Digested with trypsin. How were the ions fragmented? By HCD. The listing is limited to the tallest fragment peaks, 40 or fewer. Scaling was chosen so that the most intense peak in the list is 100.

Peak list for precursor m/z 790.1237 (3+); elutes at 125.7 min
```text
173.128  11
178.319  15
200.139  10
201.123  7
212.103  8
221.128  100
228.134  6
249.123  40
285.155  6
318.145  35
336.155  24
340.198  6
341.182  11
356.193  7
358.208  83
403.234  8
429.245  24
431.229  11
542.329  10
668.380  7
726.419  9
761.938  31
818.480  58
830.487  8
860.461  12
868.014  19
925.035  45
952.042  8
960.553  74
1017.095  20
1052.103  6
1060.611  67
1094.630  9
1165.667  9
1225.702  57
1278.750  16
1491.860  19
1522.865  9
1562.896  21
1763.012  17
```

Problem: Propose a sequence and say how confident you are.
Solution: TFSIANVIAQTNRPTLVLAPNK (highly likely, 90%)

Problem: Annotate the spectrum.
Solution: internal SI-CO 173.128, internal SI 201.123, internal PN 212.103, a2 221.128, b2 249.123, internal ANV 285.155, b3-H2O 318.145, b3 336.155, y3-H2O 340.198, y3-NH3 341.182, y3 358.208, y4 429.245, b4-H2O 431.229, y5 542.329, y13^2+ 726.419, y14^2+ 761.938, y15^2+ 818.480, y16^2+ 868.014, y17^2+ 925.035, y18-NH3^2+ 952.042, y18^2+ 960.553, y19^2+ 1017.095, y20-NH3^2+ 1052.103, y20^2+ 1060.611, y14 1522.865

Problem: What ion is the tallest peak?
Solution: m/z 221.128 is a2: the first 2 residues (TF), charge 1+, minus CO.